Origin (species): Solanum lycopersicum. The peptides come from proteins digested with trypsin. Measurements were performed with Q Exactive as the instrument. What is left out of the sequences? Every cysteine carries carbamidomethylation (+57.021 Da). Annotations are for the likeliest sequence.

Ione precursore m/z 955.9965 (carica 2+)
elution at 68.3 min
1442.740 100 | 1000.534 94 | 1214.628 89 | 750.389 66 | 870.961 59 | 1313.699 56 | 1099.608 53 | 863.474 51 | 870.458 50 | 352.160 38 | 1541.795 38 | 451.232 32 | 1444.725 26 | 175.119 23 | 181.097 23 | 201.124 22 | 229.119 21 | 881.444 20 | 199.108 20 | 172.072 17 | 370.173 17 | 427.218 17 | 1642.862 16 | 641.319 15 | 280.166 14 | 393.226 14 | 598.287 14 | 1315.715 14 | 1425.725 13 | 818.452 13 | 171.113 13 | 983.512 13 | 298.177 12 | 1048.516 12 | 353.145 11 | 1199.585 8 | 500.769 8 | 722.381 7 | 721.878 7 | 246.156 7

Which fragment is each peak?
{"y1 +R": 175.12, "y2 +A": 246.16, "y3 +F": 393.23, "y7": 750.39, "y8 +I": 863.47, "y9 +H": 1000.53, "y9++": 500.77, "y10 +V": 1099.61, "y11 +D": 1214.63, "y12 +V": 1313.70, "y13 +E": 1442.74, "y13++": 721.88, "y14 +V": 1541.80, "y15 +T": 1642.86, "y16++ +P": 870.46, "b2 +GN": 172.07, "b4 +PT": 370.17, "b6 +VE": 598.29, "b10": 1048.52, "y9-NH3": 983.51, "y13-NH3": 1425.73, "b4-H2O": 352.16, "b4-NH3": 353.15, "b5-H2O": 451.23, "internal-PT-CO": 171.11, "internal-PT-H2O": 181.10, "internal-PT": 199.11, "internal-TV": 201.12, "internal-VE": 229.12, "internal-PTV-H2O": 280.17, "internal-PTV": 298.18, "internal-PTVE": 427.22, "internal-PTVEVD": 641.32, "y13++ 13C": 722.38, "y16++ 13C": 870.96}

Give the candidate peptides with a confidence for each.
GNPTVEVDVHISNGVFAR, 90%